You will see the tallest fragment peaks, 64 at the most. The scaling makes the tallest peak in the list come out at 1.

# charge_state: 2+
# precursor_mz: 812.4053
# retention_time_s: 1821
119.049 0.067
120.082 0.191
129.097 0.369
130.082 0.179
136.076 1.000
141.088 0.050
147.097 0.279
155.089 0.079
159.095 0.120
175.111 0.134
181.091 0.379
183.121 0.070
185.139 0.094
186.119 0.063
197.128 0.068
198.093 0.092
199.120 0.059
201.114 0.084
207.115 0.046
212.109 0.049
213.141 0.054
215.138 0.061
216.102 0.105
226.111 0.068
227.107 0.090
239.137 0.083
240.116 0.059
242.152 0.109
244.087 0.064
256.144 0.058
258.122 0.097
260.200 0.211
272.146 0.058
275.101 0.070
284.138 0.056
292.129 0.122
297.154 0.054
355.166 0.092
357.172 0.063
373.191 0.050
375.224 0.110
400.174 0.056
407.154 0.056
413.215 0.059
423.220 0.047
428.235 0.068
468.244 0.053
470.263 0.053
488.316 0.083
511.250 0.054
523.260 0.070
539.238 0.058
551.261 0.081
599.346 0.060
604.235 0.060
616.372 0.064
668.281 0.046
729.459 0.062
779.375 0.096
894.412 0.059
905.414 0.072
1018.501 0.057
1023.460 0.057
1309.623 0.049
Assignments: [(260.20, "y2 +LK"), (375.22, "y3 +D"), (488.32, "y4 +I"), (616.37, "y5 +Q"), (729.46, "y6 +L"), (292.13, "b2 +YQ"), (407.15, "b3 +D"), (599.35, "y5-NH3"), (275.10, "b2-NH3"), (428.24, "internal QWL"), (470.26, "internal LQID"), (136.08, "imm Y"), (159.10, "imm W")]
Ranking:
  YQDSSQWLQIDLK (99%)
PTMs: none
Error: +1.2 ppm
Backbone bonds with an ion: 7 of 12
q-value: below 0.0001
From protein: Retinoschisin (Rs1, Q9Z1L4)
Protein positions: 116-128
Organism: Mus musculus
Residues whose order the peaks leave open: Y1-Q2, S4-W7, L12-K13

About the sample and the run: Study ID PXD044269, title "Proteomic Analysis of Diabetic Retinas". Source species: Mus musculus. Conditions of this sample: strain: C57BL/6J; material: retina; extract: global proteome (no glycan enrichment). Protease for the digest: trypsin. The measurements were made on LTQ Orbitrap Velos.